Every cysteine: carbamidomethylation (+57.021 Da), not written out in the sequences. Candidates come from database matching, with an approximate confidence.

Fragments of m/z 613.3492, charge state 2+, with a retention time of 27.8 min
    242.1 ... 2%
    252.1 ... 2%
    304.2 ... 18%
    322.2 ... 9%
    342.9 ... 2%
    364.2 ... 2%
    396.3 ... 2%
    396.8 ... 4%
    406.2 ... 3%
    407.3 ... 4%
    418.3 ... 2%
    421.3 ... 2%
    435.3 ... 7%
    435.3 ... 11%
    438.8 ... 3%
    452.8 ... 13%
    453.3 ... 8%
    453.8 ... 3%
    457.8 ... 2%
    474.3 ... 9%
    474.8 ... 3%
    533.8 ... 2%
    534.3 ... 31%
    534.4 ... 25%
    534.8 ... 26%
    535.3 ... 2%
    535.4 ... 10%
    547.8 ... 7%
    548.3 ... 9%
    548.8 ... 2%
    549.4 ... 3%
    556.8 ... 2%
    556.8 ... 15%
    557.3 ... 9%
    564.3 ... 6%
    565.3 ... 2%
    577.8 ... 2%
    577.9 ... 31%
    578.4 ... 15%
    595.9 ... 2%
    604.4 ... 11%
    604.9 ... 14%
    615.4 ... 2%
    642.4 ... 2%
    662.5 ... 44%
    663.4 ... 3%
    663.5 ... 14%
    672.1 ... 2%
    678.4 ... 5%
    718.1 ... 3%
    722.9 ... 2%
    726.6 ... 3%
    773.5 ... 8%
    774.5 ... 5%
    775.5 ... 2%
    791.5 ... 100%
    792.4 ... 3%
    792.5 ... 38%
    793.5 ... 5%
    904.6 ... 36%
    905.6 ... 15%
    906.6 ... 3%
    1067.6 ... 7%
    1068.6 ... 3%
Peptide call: ASYIEKVRFL
Confidence: high
PTMs: none
Formula: C58H92N14O15
Calculated mass: 1224.6867 Da
Matched intensity: 56%
Cleavages seen: 7 of 9
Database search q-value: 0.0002
Protein match: Glial fibrillary acidic protein (GFAP, P14136)
Protein positions: 81-90
Taxon: Homo sapiens
Precursor neutral mass: 1224.684 Da
Residues whose order the peaks leave open: V7-R8, F9-L10
Assigned peaks: b3-H2O 304.2; b3 322.2; a4 407.3; y3-NH3 418.3; y3 or b4 435.3; y7^2 452.8; b8^2 474.3; y4 534.3; b5 564.3; b5 M+1 565.3; y9^2 577.9; prec-H2O^2 604.4; y5 662.5; y5 M+1 663.4; y6 791.5; y6 M+1 792.4; y7 904.6; y7 M+1 905.6; y8 1067.6; y8 M+1 1068.6

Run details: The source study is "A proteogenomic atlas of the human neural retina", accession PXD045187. The sample originates from Homo sapiens. The sample: material: neural retina; clinical group: healthy (no visual impairment). The digestion used chymotrypsin. Acquisition instrument: timsTOF Pro 2. Fragment masses are of low resolution, good to about 0.5 m/z.